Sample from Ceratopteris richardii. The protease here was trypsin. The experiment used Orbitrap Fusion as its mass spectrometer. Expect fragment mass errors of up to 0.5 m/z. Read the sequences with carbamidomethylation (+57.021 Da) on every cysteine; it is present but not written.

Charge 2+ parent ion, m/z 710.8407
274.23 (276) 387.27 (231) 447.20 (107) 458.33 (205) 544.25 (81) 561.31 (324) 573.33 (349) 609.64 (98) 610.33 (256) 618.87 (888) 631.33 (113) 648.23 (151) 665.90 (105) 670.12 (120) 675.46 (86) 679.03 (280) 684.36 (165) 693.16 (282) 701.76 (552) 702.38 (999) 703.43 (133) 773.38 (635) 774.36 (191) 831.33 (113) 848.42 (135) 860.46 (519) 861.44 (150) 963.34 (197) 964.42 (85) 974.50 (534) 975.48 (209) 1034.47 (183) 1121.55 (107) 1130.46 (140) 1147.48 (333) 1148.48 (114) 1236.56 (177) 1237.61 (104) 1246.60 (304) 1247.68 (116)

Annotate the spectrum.
- 274.23: y_2
- 387.27: y_3
- 458.33: y_4
- 573.33: y_5
- 702.38: y_6
- 773.38: y_7
- 860.46: y_8
- 974.50: y_9
- 1121.55: y_10
- 1236.56: y_11
- 618.87: y_11^2
- 675.46: y_12^2
- 447.20: b_4
- 648.23: b_6
- 848.42: b_8
- 963.34: b_9
- 1034.47: b_10
- 1147.48: b_11
- 1246.60: b_12
- 684.36: y_6-H2O
- 544.25: b_5-NH3
- 631.33: b_6-NH3
- 831.33: b_8-NH3
- 1130.46: b_11-NH3
- 561.31: b_5 or y_10^2
- 701.76: parent-H2O^2
- 703.43: y_6 M+1
- 774.36: y_7 M+1
- 861.44: y_8 M+1
- 964.42: b_9 M+1
- 975.48: y_9 M+1
- 1148.48: b_11 M+1
- 1237.61: y_11 M+1
- 1247.68: b_12 M+1

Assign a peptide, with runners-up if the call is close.
ALDM(ox)NSAEDAIVR - 0.99

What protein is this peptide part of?
Thiamine thiazole synthase, chloroplastic (THI1, A0A8T2V1E9), residues 265 to 277.